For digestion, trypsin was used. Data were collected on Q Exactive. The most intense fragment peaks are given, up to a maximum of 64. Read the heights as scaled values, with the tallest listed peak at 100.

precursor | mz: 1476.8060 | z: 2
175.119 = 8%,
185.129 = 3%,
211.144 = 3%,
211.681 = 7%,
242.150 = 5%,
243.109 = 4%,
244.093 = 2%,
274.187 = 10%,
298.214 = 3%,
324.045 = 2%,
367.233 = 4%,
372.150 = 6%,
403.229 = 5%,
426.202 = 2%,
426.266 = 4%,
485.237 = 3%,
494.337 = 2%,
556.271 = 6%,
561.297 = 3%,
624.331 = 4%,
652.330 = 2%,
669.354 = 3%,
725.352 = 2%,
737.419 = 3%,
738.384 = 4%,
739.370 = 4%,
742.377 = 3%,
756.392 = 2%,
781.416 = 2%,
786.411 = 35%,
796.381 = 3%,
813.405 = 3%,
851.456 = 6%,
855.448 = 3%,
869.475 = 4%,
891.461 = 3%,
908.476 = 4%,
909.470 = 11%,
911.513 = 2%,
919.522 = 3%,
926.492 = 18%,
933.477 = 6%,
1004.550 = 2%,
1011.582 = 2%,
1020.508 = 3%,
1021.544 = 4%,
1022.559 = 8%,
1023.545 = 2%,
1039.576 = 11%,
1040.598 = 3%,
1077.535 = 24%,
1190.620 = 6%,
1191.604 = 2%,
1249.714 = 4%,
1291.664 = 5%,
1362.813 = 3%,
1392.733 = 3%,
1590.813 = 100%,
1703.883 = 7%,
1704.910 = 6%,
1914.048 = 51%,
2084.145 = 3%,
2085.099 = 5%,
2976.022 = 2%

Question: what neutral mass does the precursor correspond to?
First m/z − 1.00728, then × 2: 2951.597 Da.

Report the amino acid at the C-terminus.
Arginine, symbol R.

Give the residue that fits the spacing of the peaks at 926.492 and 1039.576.
A residue mass of 113.084, that of leucine or isoleucine (L/I), matches the observed gap of 113.084.

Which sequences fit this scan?
LALQNESLGLPLLPTTTIGSFPQSAEVR (high, 99%)

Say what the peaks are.
1590.813 y15, 1914.048 y18, 786.411 y7, 1077.535 y10, 926.492 b9, 909.470 b9-NH3, 1039.576 b10, 274.187 y2, 175.119 y1, 1022.559 b10-NH3, 1703.883 y16, 933.477 y8, 851.456 b8-H2O, 1190.620 y11, 372.150 internal QNE, 242.150 internal LQ, 1291.664 y12, 403.229 y3, 739.370 b7-NH3, 738.384 b7-H2O, 243.109 internal QN, 908.476 b9-H2O, 869.475 b8, 1249.714 b12, 426.266 b4, 185.129 b2, 2084.145 y20, 561.297 y5, 298.214 b3, 1020.508 y9, 485.237 internal LQNE, 669.354 b6, 211.144 internal LP, 1362.813 b13, 1392.733 y13, 244.093 internal NE, 756.392 b7, 652.330 b6-NH3, 1011.582 a10

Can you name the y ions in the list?
y1, y2, y3, y5, y7, y8, y9, y10, y11, y12, y13, y15, y16, y18 and y20.

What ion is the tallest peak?
The ion at m/z 1590.813 is y15, corresponding to the last 15 residues (PTTTIGSFPQSAEVR), charge 1+.

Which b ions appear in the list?
b2, b3, b4, b6, b7, b8, b9, b10, b12 and b13.